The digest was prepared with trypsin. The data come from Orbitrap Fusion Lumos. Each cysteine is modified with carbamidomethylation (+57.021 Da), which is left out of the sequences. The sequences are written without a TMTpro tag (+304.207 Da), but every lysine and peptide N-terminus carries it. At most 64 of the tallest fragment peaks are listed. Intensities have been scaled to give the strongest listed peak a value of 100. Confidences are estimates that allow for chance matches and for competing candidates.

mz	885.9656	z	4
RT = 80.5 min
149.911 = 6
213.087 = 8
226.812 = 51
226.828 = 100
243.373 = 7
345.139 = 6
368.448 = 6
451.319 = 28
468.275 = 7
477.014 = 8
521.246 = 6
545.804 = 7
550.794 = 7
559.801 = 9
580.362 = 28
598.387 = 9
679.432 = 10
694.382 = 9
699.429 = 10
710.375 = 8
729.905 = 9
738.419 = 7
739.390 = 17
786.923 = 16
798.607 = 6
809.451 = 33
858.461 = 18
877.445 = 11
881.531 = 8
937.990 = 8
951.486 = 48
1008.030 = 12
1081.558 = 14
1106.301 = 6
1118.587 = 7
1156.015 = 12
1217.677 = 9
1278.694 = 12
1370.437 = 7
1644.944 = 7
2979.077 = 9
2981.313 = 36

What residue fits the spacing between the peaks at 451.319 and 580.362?
They sit 129.043 apart, and that matches glutamate (E) (residue mass 129.043).

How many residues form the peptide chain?
29 amino acid residues.

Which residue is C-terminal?
K, that is, lysine.

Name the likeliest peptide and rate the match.
NSGFIASHVGLAGGAEEIFTPEGNTTVEK (good, 85%) or NSGFIASHVGLAGGAEEIFTPDANTTVEK (speculative, 5%)
Different peptides fit this precursor.

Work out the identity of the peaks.
451.319 y1+; 550.794 b8-H2O++; 559.801 b8++; 580.362 y2+; 679.432 y3+; 694.382 b11++; 710.375 b4+; 729.905 b12++; 786.923 b14++; 881.531 y5+; 951.486 b17++; 1008.030 b18++; 1081.558 b19++; 1118.587 b8+; 1217.677 b9+; 1278.694 y9+

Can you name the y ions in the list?
y1, y2, y3, y5 and y9.

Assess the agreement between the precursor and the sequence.
The m/z calculates to 885.9671, so the error is -1.7 ppm.

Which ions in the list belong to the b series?
b4, b8, b9, b11, b12, b14, b17, b18 and b19.

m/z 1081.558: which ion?
The m/z 1081.558 peak is b19++, meaning the first 19 residues (NSGFIASHVGLAGGAEEIF), charge 2+.